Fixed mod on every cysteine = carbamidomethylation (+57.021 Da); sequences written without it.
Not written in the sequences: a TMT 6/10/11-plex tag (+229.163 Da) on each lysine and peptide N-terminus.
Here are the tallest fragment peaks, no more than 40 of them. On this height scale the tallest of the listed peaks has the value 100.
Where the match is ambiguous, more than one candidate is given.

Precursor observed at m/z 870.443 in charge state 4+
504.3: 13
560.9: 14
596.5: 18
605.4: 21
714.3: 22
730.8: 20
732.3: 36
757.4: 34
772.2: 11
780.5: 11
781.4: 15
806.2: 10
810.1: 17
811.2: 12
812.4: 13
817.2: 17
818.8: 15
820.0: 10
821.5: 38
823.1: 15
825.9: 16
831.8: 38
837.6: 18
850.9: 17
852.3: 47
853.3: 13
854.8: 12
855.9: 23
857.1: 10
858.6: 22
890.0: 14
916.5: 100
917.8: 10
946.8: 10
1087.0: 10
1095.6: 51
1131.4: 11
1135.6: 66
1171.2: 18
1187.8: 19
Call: ASGSLSPPVLAPLS(ph)PGVEIPPSHDLSLESCR
Match probability: 0.30
Competing matches: ASGSLS(ph)PPVLAPLSPGVEIPPSHDLSLESCR (0.20); ASGSLSPPVLAPLSPGVEIPPSHDLSLES(ph)CR (0.10); ASGSLSPPVLAPLSPGVEIPPSHDLS(ph)LESCR (0.10)
The site of the modification is ambiguous.
Labelled peaks, assuming the first: 1087.0 (y19(2+)) | 1135.6 (y20(2+)) | 757.4 (y20(3+)) | 1171.2 (y21(2+)) | 781.4 (y21(3+)) | 818.8 (y22(3+)) | 916.5 (y25(3+)) | 732.3 (b6)

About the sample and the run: The sample was sourced from Mus musculus. The study asks which genetic factors drive protein phosphorylation across genetically diverse mice. Heart, kidney and liver from one male and one female mouse of each of 58 Collaborative Cross strains were profiled for proteins, phosphopeptides and transcripts. Phosphorylation QTL were mapped and mediation analysis identified kinases and other regulators. Each run is a TMT multiplex of many mice. The sample: strain: Collaborative Cross strains (mixed in multiplex); material: liver; treatment: fasted 6 hours; extract: Fe-NTA phosphopeptide enrichment; multiplexed samples: male and female mice of 58 Collaborative Cross strains plus pooled reference. Digestion enzyme: trypsin. Fragmented using CID. Fragment masses are of low resolution, good to about 0.5 m/z.